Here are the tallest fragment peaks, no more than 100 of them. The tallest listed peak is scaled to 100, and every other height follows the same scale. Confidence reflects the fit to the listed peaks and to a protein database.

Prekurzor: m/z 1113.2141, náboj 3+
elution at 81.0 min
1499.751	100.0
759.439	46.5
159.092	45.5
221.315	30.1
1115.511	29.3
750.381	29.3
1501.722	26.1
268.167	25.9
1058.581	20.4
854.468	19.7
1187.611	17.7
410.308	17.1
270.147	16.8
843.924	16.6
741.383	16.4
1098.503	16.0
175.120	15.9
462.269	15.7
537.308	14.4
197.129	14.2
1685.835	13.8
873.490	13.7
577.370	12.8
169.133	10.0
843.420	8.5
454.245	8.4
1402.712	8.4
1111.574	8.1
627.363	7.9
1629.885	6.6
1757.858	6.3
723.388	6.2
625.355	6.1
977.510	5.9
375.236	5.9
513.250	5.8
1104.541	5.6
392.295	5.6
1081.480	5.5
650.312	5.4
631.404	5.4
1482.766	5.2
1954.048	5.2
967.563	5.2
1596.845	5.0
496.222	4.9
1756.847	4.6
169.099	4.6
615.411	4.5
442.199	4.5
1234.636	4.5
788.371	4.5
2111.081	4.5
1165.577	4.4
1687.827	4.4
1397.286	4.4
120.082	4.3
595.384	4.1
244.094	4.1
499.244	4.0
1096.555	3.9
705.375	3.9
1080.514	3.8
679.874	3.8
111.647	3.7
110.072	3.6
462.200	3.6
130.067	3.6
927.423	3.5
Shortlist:
1) TSDWLNANNVPATPVAWPSQEGQNPSLSSIR via the M+1 peak	good
Molecular formula: C145H222N42O49 | Bonds covered: 13 of 30 | Protein: Carbamoyl-phosphate synthase [ammonia], mitochondrial (CPS1, P31327) | Protein positions: 1394-1424 | Observed mass: 3336.620 Da (M+1 peak)
Peak labels: imm(W) (159.092); int(PA) (169.099); int(VP-CO) (169.133); y(1) (175.120); int(VP) (197.129); int(VPA) (268.167); int(PAT) (270.147); y(3) (375.236); int(PSQE) (442.199); int(PVAW) (454.245); y(4) (462.269); int(PATPVA) (537.308); y(14)-H2O++ (741.383); y(14)++ (750.381); y(7) (759.439); b(7) (788.371); y(15)++ (843.420); y(15)++ isotope (843.924); y(8) (873.490); y(10) (1058.581); b(10)-NH3 (1098.503); y(21)++ (1111.574); b(10) (1115.511); y(11) (1187.611); y(13) (1402.712); y(14) (1499.751); y(15) (1685.835); y(16) (1756.847); y(16) isotope (1757.858)

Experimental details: Taxonomy: Homo sapiens. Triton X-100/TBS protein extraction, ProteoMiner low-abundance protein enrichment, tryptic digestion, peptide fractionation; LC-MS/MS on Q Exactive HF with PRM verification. Experimental condition: material: liver tissue; method: LC-MS/MS, Q Exactive HF. Fragmentation type: HCD.